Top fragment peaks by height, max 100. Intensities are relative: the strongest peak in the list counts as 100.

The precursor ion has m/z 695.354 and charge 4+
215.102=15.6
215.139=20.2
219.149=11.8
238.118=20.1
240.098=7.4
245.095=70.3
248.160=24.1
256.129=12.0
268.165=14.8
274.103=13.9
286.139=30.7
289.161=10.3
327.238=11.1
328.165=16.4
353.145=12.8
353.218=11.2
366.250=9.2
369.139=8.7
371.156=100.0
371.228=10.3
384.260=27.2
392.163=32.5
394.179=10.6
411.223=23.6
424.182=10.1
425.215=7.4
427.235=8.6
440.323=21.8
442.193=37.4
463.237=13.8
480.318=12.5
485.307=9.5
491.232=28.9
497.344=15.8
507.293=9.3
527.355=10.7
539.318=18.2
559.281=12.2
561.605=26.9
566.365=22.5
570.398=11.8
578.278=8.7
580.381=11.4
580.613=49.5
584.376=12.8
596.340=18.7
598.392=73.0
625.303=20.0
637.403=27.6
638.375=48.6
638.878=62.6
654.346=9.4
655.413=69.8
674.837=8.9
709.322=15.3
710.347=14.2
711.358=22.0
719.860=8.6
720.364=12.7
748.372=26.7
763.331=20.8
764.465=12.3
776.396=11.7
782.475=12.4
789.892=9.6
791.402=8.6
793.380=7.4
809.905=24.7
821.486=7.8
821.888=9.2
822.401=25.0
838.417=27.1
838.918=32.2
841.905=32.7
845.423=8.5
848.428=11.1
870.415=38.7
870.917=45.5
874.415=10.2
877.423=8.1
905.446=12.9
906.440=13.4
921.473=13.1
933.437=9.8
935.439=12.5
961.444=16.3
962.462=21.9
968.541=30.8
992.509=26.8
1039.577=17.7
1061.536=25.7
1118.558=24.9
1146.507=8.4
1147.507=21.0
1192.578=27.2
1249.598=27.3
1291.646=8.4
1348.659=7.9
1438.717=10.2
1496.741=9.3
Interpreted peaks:
mz,ion
238.118,internal SAP-H2O
248.160,y2
256.129,internal SAP
274.103,internal SAD
327.238,b3
371.156,internal PSAD
371.228,internal VISA
392.163,internal PM[+15.9949]F
394.179,internal M[+15.9949]FV
411.223,y3
440.323,b4
442.193,internal PSADA
491.232,internal PM[+15.9949]FV
527.355,b5
539.318,y4
570.398,a6
580.381,b6-H2O
580.613,y14^3+
598.392,b6
625.303,y10^2+
654.346,y5
674.837,y11^2+
748.372,y12^2+
764.465,b8-H2O
782.475,b8
789.892,y13-CH4SO^2+
821.888,y13^2+
838.417,y14-CH4SO^2+
838.918,y14-CH4SO^2+ M+1
848.428,y6
870.415,y14^2+
870.917,y14^2+ M+1
962.462,y7
968.541,b10
1039.577,b11
1061.536,y8
1118.558,y9
1249.598,y10
1348.659,y11
Call: KVVISAPSADAPM[+15.9949]FVMGVNH[+57.0215]DKYTK
Confidence in the match: possible
Next best: KVVISAPSADAPM[+15.9949]FVMGVNHDK[+57.0215]YTK (unlikely)
Measured neutral mass: 2777.387 Da

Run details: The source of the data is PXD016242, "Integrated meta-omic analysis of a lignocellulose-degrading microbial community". Experimental condition: organism: SEM1b microbial consortium (Ruminiclostridium thermocellum, Coprothermobacter proteolyticus, Methanothermobacter thermautotrophicus and others); material: cells from culture; medium: spruce cellulose medium; time: 13 h. Proteins were subjected to digestion with trypsin. Instrument: Q Exactive, HCD.